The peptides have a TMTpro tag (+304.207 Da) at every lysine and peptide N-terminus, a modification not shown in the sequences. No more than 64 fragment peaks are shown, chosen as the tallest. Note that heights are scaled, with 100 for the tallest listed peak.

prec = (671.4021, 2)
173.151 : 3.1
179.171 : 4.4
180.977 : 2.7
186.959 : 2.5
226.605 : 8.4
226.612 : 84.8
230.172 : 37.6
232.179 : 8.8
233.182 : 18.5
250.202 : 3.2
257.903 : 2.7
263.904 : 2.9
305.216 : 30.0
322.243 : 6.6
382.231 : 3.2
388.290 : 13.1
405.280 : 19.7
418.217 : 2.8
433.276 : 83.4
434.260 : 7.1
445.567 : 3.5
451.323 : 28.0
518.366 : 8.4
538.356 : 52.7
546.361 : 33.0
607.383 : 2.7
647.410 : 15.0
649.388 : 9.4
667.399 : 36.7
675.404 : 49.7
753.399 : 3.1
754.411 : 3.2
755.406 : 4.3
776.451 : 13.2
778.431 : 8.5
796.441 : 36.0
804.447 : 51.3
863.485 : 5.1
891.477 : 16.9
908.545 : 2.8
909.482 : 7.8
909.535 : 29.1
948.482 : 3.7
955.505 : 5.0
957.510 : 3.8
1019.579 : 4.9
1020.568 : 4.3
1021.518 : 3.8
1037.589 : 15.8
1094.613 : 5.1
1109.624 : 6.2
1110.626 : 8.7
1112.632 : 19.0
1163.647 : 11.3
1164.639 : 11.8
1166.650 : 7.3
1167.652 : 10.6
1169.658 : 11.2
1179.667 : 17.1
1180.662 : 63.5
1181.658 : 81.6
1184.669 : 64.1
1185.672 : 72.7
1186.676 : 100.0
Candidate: GALEESK (weak, 60%) / GALESEK (very weak, 15%)
The order of two neighbouring residues is in doubt.
Ion assignments (top candidate): 305.22 [cleaved tag], 405.28 [a(2)], 433.28 [b(2)], 451.32 [y(1)], 518.37 [a(3)], 538.36 [y(2)], 546.36 [b(3)], 647.41 [a(4)], 649.39 [y(3)-H2O], 667.40 [y(3)], 675.40 [b(4)], 776.45 [a(5)], 778.43 [y(4)-H2O], 796.44 [y(4)], 804.45 [b(5)], 863.49 [a(6)], 891.48 [b(6)], 909.54 [y(5)]

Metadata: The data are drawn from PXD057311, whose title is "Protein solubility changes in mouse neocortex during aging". The material is from Mus musculus. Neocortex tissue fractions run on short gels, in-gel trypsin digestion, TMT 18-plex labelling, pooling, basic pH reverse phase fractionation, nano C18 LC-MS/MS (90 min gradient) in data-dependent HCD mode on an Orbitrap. Sample details: run type: fraction series; material: neocortex; fraction: basic pH fraction 54. For digestion, trypsin was used. MS/MS on Orbitrap Exploris 480, fragmentation by HCD.